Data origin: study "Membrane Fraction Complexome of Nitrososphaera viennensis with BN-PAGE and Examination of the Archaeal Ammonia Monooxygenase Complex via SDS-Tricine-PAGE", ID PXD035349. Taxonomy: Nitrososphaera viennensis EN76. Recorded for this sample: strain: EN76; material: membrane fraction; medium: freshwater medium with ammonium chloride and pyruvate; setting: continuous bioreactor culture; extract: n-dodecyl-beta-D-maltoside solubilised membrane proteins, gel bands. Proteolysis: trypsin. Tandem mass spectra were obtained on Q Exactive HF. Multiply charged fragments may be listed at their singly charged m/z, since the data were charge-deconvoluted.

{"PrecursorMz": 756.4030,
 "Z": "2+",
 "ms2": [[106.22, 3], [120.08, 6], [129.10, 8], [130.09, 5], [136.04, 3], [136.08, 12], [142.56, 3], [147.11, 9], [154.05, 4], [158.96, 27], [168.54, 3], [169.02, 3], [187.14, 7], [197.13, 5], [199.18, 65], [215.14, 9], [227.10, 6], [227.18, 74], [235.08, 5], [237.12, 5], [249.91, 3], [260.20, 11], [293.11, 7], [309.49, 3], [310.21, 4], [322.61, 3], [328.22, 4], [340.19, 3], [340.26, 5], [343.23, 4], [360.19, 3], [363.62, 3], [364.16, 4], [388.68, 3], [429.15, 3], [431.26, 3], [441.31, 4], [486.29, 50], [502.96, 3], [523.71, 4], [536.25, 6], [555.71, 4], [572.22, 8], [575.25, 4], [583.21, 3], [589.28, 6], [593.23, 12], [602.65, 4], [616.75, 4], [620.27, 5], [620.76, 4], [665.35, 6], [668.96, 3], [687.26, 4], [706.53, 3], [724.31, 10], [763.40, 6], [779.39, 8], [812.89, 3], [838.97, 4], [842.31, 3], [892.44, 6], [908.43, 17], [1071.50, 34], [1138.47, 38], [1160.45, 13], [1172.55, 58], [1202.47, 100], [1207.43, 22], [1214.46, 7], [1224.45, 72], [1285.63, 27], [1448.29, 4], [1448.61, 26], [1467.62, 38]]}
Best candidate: not identified
Neutral mass: 1510.791 Da